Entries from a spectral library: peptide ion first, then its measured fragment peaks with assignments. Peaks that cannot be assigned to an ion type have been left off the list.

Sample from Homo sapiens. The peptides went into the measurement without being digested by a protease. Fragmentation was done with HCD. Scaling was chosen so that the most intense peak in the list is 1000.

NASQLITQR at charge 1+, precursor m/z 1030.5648
112.087 / 41 [immonium R-NH3]
158.093 / 89 [a2]
175.119 / 535 [y1]
186.088 / 262 [b2]
216.099 / 114 [int SQ]
230.113 / 78 [int TQ]
242.150 / 56 [int QL]
269.124 / 36 [int ASQ-H2O]
273.119 / 48 [b3]
287.137 / 47 [int ASQ]
303.178 / 125 [y2]
329.183 / 148 [int SQL]
355.236 / 35 [int QLI]
383.167 / 294 [b4-H2O]
384.153 / 54 [b4-NH3]
400.220 / 63 [int ASQL]
401.178 / 345 [b4]
404.225 / 148 [y3]
442.265 / 34 [int SQLI]
486.267 / 135 [a5]
496.251 / 126 [b5-H2O]
497.234 / 217 [b5-NH3]
500.285 / 103 [y4-NH3]
514.262 / 752 [b5]
517.305 / 83 [y4]
599.352 / 61 [a6]
609.334 / 76 [b6-H2O]
610.321 / 92 [b6-NH3]
613.369 / 80 [y5-NH3]
627.345 / 219 [b6]
630.393 / 88 [y5]
710.381 / 56 [b7-H2O]
711.367 / 36 [b7-NH3]
728.392 / 55 [b7]
758.452 / 71 [y6]
838.437 / 33 [b8-H2O]
845.483 / 61 [y7]
1012.555 / 523 [parent-H2O]
1013.539 / 1000 [parent-NH3]
Estimated probability: 0.99

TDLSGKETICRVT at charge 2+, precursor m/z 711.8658
189.085 / 107 [a2]
217.082 / 561 [b2]
273.155 / 115 [int SGK]
330.166 / 181 [b3]
478.247 / 151 [y4]
503.772 / 156 [y9++]
547.288 / 383 [y10++]
602.804 / 254 [b11++]
603.833 / 475 [y11++]
652.340 / 120 [b12++]
661.341 / 226 [y12++]
692.375 / 582 [y6]
702.858 / 236 [parent-H2O++]
821.418 / 1000 [y7]
949.509 / 334 [y8]
1006.531 / 749 [y9]
1075.554 / 130 [y10-H2O]
1093.564 / 927 [y10]
Estimated probability: 0.99

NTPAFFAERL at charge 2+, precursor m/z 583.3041
120.081 / 61 [immonium F]
188.104 / 342 [a2]
216.098 / 186 [b2]
288.201 / 193 [y2]
417.243 / 148 [y3]
475.760 / 375 [y8++]
635.353 / 375 [y5]
782.417 / 630 [y6]
853.455 / 477 [y7]
950.509 / 1000 [y8]
Estimated probability: 0.99

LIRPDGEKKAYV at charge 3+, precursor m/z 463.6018
118.086 / 628 [y1]
136.076 / 541 [immonium Y]
199.181 / 501 [a2]
281.149 / 266 [y2]
383.278 / 261 [b3]
397.725 / 436 [y7++]
480.286 / 158 [y4]
482.276 / 169 [int IRPD]
491.297 / 117 [int KKAY]
510.304 / 222 [b9-H2O++]
519.308 / 241 [b9++]
545.827 / 281 [b10-H2O++]
554.828 / 545 [b10++]
573.308 / 109 [y10-NH3++]
581.814 / 498 [y10++]
595.357 / 1000 [b5]
608.382 / 197 [y5]
627.351 / 137 [b11-H2O++]
629.344 / 148 [y11-H2O++]
629.851 / 158 [y11-NH3++]
636.360 / 554 [b11++]
638.357 / 948 [y11++]
652.372 / 194 [b6]
781.424 / 360 [b7]
909.512 / 302 [b8]
Estimated probability: 0.99

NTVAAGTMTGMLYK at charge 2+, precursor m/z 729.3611
129.102 / 248 [y1-H2O]
136.076 / 229 [immonium Y]
147.112 / 106 [y1]
188.103 / 487 [a2]
198.087 / 477 [b2-H2O]
216.098 / 886 [b2]
297.157 / 555 [b3-H2O]
310.178 / 218 [y2]
315.166 / 416 [b3]
386.205 / 306 [b4]
611.322 / 507 [y5]
843.412 / 361 [y7]
1001.483 / 658 [y9]
1072.508 / 871 [y10]
1143.549 / 1000 [y11]
1242.629 / 446 [y12]
Estimated probability: 0.99